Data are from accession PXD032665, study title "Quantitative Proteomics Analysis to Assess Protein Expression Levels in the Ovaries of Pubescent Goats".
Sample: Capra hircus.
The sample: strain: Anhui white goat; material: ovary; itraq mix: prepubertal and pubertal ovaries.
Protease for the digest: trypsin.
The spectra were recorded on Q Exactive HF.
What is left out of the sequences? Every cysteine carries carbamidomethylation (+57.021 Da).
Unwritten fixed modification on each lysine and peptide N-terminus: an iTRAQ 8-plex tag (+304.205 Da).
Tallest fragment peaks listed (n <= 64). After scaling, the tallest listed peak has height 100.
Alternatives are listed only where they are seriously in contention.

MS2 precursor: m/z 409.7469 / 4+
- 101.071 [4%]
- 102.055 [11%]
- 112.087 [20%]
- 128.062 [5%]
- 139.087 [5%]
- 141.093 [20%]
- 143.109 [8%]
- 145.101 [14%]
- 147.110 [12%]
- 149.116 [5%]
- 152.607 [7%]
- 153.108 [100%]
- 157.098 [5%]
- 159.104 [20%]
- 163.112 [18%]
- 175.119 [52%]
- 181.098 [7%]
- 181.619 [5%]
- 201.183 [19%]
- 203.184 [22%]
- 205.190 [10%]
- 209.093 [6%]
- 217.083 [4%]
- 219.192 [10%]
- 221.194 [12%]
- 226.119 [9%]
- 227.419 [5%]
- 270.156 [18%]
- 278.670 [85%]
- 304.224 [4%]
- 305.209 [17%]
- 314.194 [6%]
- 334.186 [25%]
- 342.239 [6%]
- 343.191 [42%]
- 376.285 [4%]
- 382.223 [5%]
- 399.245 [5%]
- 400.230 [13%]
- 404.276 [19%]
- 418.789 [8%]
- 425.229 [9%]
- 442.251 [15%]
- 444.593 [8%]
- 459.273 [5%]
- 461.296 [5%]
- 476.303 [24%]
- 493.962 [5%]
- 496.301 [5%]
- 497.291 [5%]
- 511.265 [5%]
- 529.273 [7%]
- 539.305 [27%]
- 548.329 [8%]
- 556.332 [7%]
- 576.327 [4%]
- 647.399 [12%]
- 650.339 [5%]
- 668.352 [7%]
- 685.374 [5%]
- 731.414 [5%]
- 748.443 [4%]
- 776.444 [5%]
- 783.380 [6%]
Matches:
  VKDEPQRR 99%
Calculated monoisotopic mass: 1634.9678 Da
Mass error: -5.7 ppm
Bonds covered: 6 of 7
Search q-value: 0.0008
Order not fixed by the main ion series: Q6-R7
Peak labels: 101.071 -> Imm-Q | 102.055 -> Imm-E | 112.087 -> Imm-R-NH3 | 175.119 -> y1 | 226.119 -> internal-PQ | 270.156 -> y4-NH3++ | 278.670 -> y4++ | 314.194 -> y2-NH3 | 334.186 -> y5-H2O++ | 343.191 -> y5++ | 376.285 -> a1 | 404.276 -> b1 | 418.789 -> b2++ | 442.251 -> y3-NH3 | 459.273 -> y3 | 476.303 -> b3++ | 511.265 -> internal-EPQR | 539.305 -> y4-NH3 | 556.332 -> y4 | 668.352 -> y5-NH3 | 685.374 -> y5 | 783.380 -> y6-NH3